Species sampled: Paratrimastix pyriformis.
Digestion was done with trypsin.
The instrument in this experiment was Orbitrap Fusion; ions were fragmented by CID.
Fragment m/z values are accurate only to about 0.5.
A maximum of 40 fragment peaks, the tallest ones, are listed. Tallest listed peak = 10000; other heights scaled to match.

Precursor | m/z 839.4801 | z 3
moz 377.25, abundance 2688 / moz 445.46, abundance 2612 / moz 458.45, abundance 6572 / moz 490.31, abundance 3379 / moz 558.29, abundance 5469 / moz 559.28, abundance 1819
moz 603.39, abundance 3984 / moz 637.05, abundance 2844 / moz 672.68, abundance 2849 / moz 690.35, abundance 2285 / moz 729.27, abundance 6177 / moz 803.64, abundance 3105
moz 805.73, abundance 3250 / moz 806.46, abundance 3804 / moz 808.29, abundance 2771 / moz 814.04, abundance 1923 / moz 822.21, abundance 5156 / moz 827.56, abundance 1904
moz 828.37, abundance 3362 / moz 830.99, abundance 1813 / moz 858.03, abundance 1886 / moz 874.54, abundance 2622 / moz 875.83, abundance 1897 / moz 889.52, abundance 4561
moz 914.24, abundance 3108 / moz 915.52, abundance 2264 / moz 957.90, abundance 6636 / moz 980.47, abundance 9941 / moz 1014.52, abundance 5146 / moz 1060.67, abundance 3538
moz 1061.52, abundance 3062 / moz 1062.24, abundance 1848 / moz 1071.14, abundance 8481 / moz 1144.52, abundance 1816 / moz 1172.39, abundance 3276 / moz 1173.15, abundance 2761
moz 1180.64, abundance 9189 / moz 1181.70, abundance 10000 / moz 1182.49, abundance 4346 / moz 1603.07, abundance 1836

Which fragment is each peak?
b(14)++ 980.47; y(16)++ 957.90; y(6)++ 458.45; y(11)++ 729.27; y(5) 558.29; y(13)++ 822.21; y(17)++ 1014.52; b(3) 603.39; b(8) 1060.67; b(2) 490.31; y(15)++ 914.24; b(5) 803.64; y(10)++ 672.68; y(9)++ 637.05; b(1) 377.25; b(6) 874.54; b(4) 690.35; y(6) 915.52; y(5) M+1 559.28

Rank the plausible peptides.
[TMT6plex]-FLLSLAGELANNEK[TMT6plex]PSQAR (secure)

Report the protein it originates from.
Importin subunit beta-1 (PAPYR_1451, A0ABQ8USY4), residues 35 to 53.

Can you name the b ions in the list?
b1, b2, b3, b4, b5, b6, b8 and b14.

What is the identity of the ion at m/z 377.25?
Ion: b(1). m/z: 377.25. Corresponds to the first residue (F), charge 1+.

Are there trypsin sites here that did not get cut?
Missed cleavages: none.